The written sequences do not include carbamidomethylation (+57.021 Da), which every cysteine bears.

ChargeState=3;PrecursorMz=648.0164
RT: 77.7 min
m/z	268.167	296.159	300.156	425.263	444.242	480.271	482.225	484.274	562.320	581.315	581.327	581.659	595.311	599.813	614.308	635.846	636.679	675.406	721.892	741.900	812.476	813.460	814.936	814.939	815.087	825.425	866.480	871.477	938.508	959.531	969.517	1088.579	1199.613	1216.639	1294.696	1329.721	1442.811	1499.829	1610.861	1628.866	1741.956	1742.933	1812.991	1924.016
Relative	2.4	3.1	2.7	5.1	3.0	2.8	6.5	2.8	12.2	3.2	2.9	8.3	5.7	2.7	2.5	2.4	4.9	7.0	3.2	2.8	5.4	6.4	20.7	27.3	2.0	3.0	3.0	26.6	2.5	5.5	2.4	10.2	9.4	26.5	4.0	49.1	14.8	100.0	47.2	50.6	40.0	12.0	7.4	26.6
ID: EALEGLLQEFHIHHIR, probability 99%
Modified residues: none | Molecular formula: C88H136N26O24 | Bonds covered: 13 of 15 | Neutral mass: 1941.027 Da | Order not fixed by the main ion series: H14-R16
Assigned peaks: 296.16 (b3-H2O) | 300.16 (internal-LEG) | 425.26 (y3) | 480.27 (y7²⁺) | 482.23 (b5-H2O) | 562.32 (y4) | 581.33 (y14³⁺) | 595.31 (b6-H2O) | 599.81 (y9-H2O²⁺) | 675.41 (y5) | 741.90 (y12-NH3²⁺) | 812.48 (y6) | 814.94 (y13²⁺) | 871.48 (y14²⁺) | 959.53 (y7) | 1088.58 (y8) | 1199.61 (y9-NH3) | 1216.64 (y9) | 1329.72 (y10) | 1442.81 (y11) | 1499.83 (y12) | 1610.86 (y13-H2O) | 1628.87 (y13) | 1741.96 (y14) | 1812.99 (y15)

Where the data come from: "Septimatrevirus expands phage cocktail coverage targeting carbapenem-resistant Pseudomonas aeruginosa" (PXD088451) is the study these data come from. The proteins were cleaved with trypsin. Measurements were performed with timsTOF HT as the instrument.